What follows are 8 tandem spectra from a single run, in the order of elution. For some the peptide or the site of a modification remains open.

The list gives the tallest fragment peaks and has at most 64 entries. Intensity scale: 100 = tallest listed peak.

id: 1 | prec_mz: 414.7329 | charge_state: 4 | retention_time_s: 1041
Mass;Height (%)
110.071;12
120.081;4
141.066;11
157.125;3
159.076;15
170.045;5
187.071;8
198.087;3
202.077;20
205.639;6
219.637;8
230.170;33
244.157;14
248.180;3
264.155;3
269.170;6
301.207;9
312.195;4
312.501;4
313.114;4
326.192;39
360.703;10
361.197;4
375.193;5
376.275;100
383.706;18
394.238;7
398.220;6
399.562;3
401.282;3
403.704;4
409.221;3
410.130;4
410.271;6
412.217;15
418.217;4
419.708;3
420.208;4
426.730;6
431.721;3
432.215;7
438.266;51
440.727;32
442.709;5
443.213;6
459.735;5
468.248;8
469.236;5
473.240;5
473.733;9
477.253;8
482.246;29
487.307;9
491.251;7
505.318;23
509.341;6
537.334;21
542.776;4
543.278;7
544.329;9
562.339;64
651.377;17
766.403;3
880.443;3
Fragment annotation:
376.275	y1 +K[+229.1629]
505.318	y2 +E
562.339	y3 +G
301.207	b1 +[+229.1629]-A
438.266	b2 +H
219.637	b2++
537.334	b3 +V
269.170	b3++
651.377	b4 +N
326.192	b4++
766.403	b5 +N[+0.9840]
383.706	b5++
412.217	b6++ +G
880.443	b7 +G
440.727	b7++
491.251	b8++ +T
487.307	y2-H2O
244.157	y2-H2O++
544.329	y3-H2O
375.193	b5-NH3++
403.704	b6-NH3++
431.721	b7-H2O++
432.215	b7-NH3++
482.246	b8-H2O++
410.271	a2
509.341	a3
141.066	internal-GT-H2O
159.076	internal-GT
187.071	internal-GE
110.071	Imm-H
230.170	whole tag
Peptide call: [+229.1629]-AHVNN[+0.9840]GGTLGEK[+229.1629], near certain

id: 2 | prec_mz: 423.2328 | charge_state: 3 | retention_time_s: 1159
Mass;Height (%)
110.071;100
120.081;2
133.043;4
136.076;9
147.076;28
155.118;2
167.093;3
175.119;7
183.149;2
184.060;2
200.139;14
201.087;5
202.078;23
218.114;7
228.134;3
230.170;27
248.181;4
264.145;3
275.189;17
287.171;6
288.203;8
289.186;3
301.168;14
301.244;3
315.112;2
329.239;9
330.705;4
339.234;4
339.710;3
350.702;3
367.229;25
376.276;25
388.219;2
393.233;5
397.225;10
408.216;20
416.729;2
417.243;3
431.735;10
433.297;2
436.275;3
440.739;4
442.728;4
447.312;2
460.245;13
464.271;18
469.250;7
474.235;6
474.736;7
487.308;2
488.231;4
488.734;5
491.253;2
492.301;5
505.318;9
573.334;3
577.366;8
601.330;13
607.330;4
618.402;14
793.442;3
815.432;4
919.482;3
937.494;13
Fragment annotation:
147.076	y1 +Q
218.114	y2 +A
388.219	y4 +GL
367.229	b1 +[+229.1629]-H
577.366	b3 +PL
289.186	b3++
339.710	b4++ +T
793.442	b5 +D
397.225	b5++
440.739	b6++ +S
937.494	b7 +G
469.250	b7++
201.087	y2-NH3
330.705	b4-H2O++
431.735	b6-H2O++
919.482	b7-H2O
460.245	b7-H2O++
339.234	a1
110.071	Imm-H
230.170	whole tag
Peptide call: [+229.1629]-HPLTDSGLAQ, near certain

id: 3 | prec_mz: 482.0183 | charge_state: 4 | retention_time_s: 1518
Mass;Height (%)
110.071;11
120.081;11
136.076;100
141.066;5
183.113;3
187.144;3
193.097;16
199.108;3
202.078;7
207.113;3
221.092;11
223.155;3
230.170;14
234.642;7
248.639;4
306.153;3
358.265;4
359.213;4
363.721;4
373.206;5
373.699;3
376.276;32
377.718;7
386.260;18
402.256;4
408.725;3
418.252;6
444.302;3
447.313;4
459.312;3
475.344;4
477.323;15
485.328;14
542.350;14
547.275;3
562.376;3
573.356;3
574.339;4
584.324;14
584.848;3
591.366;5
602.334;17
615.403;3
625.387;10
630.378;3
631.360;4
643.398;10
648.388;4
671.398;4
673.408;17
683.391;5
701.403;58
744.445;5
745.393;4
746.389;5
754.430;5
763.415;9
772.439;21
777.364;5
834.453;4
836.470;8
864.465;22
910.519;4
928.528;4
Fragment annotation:
376.276	y1 +K[+229.1629]
477.323	y2 +T
591.366	y3 +N
648.388	y4 +G
763.415	y5 +N[+0.9840]
834.453	y6 +A
386.260	b2 +[+229.1629]-GV
485.328	b3 +V
542.350	b4 +G
643.398	b5 +T
772.439	b6 +E
928.528	b8 +VG
459.312	y2-H2O
573.356	y3-H2O
574.339	y3-NH3
630.378	y4-H2O
631.360	y4-NH3
746.389	y5-NH3
373.206	y5-H2O++
373.699	y5-NH3++
408.725	y6-H2O++
625.387	b5-H2O
754.430	b6-H2O
910.519	b8-H2O
358.265	a2
615.403	a5
744.445	a6
193.097	internal-GY-CO
221.092	internal-GY
136.076	Imm-Y
230.170	whole tag
Peptide call: [+229.1629]-GVVGTEVGYAN[+0.9840]GNTK[+229.1629], likely; else [+229.1629]-GVVGTEVGYANGNTK[+229.1629] picked at isotope +1, long shot
Either deamidation, or the instrument picked a heavier isotope.

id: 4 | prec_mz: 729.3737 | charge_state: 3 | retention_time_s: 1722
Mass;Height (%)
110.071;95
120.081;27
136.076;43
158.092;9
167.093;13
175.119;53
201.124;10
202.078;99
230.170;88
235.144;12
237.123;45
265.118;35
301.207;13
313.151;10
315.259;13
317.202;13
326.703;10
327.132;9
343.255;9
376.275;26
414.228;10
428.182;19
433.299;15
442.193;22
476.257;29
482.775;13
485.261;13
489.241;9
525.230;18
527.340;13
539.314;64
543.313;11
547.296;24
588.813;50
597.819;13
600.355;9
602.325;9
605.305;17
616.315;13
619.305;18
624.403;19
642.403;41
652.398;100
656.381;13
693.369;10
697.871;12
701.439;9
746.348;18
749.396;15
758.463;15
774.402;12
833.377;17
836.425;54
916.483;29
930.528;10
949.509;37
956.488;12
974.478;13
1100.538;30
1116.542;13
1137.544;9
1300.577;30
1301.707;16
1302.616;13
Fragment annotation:
175.119	y1 +R
489.241	y4 +AQD
602.325	y5 +I
749.396	y6 +F
836.425	y7 +S
949.509	y8 +L
317.202	b1 +[+229.1629]-S
527.340	b3 +PI
656.381	b4 +E
956.488	b7 +NGE
1100.538	b9 +SG
619.305	b10++ +H
158.092	y1-NH3
110.071	Imm-H
120.081	Imm-F
230.170	whole tag
Peptide call: [+229.1629]-SPIENGESGHLSFIAQDR, near certain

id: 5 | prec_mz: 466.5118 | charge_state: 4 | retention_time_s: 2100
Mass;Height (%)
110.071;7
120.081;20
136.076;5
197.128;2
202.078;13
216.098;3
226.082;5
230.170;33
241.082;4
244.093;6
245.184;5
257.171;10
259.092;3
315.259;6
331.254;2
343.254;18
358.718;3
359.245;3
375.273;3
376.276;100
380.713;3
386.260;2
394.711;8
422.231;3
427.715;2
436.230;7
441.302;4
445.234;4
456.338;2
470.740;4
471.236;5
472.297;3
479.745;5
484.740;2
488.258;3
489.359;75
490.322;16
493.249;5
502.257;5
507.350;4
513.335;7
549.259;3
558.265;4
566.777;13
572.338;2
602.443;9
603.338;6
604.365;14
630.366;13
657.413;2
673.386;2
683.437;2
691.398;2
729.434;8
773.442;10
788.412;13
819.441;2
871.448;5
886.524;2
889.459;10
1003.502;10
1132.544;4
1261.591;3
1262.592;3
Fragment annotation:
376.276	y1 +K[+229.1629]
489.359	y2 +L
245.184	y2++
602.443	y3 +I
343.254	b1 +[+229.1629]-I
490.322	b2 +F
604.365	b3 +N
691.398	b4 +S
788.412	b5 +D[-18.0106]
889.459	b6 +T
1003.502	b7 +N
1132.544	b8 +E
1261.591	b9 +E
359.245	y1-NH3
673.386	b4-H2O
871.448	b6-H2O
315.259	a1
216.098	internal-TN
226.082	internal-NE-H2O
241.082	internal-EE-H2O
244.093	internal-NE
259.092	internal-EE
120.081	Imm-F
230.170	whole tag
1262.592	b9 isotope
Peptide call: [+229.1629]-IFNSD[-18.0106]TNEEILK[+229.1629], likely; else [+229.1629]-IFNS[-18.0106]DTNEEILK[+229.1629], long shot; else [+229.1629]-IFNSDT[-18.0106]NEEILK[+229.1629], long shot
The site of the modification is ambiguous.

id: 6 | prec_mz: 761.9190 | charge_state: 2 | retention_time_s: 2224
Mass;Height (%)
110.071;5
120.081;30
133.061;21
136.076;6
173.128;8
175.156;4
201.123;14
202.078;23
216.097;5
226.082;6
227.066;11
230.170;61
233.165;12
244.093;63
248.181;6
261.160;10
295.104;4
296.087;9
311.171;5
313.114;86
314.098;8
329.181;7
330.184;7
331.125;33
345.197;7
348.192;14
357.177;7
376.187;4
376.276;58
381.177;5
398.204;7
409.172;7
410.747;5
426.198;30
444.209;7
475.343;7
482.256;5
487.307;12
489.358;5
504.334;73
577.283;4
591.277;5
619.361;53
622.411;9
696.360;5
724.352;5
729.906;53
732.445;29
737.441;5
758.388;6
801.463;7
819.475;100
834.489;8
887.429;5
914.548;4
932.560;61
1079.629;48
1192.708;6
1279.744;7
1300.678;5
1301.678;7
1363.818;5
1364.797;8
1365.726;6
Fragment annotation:
376.276	y1 +K[+229.1629]
504.334	y2 +Q
619.361	y3 +D
732.445	y4 +L
819.475	y5 +S
932.560	y6 +L
1079.629	y7 +F
1192.708	y8 +L
1279.744	y9 +S
244.093	b2 +DQ
331.125	b3 +S
444.209	b4 +L
591.277	b5 +F
487.307	y2-NH3
801.463	y5-H2O
914.548	y6-H2O
226.082	b2-H2O
227.066	b2-NH3
313.114	b3-H2O
314.098	b3-NH3
426.198	b4-H2O
216.097	a2
173.128	internal-SL-CO
201.123	internal-SL
233.165	internal-LF-CO
261.160	internal-LF
311.171	internal-QSL-H2O
329.181	internal-QSL
330.184	internal-SLF-H2O
348.192	internal-SLF
357.177	internal-LDQ
120.081	Imm-F
230.170	whole tag
Peptide call: DQSLFLSLDQK[+229.1629], near certain

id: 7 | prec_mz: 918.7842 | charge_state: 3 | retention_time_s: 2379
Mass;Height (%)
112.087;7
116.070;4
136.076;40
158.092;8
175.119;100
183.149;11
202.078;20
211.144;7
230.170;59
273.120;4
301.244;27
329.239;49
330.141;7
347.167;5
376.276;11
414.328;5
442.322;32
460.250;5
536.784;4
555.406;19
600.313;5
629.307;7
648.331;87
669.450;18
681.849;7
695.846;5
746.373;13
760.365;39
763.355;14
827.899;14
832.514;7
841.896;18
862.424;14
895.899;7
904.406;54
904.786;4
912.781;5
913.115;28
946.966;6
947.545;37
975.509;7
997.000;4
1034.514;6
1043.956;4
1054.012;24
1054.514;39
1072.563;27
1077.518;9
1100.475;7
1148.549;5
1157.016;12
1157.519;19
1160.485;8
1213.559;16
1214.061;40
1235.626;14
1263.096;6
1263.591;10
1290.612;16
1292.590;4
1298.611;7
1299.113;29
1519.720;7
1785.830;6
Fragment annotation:
175.119	y1 +R
347.167	y3 +GD
460.250	y4 +I
648.331	y6 +ST
763.355	y7 +D
862.424	y8 +V
975.509	y9 +I
1072.563	y10 +P
536.784	y10++
1235.626	y11 +Y
904.406	y16++
1100.475	y19++ +NYD
1157.016	y20++ +L
1213.559	y21++ +I
329.239	b1 +[+229.1629]-V
442.322	b2 +I
555.406	b3 +L
669.450	b4 +N
832.514	b5 +Y
947.545	b6 +D
1519.720	b11
158.092	y1-NH3
273.120	y2-NH3
330.141	y3-NH3
895.899	y16-NH3++
301.244	a1
414.328	a2
912.781	prec-H2O+++
913.115	prec-NH3+++
183.149	internal-PI-CO
211.144	internal-PI
112.087	Imm-R-NH3
136.076	Imm-Y
230.170	whole tag
1157.519	y20++ isotope
1214.061	y21++ isotope
Peptide call: [+229.1629]-VILNYDGNSYEYPIVDSTIGDR and a sodium ion in place of a proton (+21.982 Da), position not fixed by the fragments, very likely

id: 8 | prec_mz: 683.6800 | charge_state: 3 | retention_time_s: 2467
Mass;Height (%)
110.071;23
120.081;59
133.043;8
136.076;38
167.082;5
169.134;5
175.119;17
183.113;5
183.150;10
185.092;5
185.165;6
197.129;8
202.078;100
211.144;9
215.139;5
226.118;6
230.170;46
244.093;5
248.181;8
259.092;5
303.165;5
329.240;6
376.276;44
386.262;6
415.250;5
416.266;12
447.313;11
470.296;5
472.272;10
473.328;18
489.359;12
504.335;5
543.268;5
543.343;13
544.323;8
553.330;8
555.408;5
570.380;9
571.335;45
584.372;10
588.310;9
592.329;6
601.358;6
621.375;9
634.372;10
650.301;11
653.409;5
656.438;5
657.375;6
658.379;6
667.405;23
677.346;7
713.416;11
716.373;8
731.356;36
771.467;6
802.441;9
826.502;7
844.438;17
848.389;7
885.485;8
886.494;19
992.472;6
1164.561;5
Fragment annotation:
175.119	y1 +R
544.323	y5
716.373	y7 +GN[+0.9840]
992.472	y9 +FE
731.356	b4
844.438	b5 +L
120.081	Imm-F
230.170	whole tag
Peptide call: [+229.1629]-EWADLVNFEGN[+0.9840]ANAIR, toss-up

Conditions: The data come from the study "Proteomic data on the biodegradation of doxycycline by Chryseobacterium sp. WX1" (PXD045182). The specimen is from Chryseobacterium sp. P567. Experimental condition: strain: WX1; material: cells; time: 24 h; medium: doxycycline degradation medium. Digestion was done with trypsin. The fragmentation method was HCD, and the measurements were made on Orbitrap Exploris 480.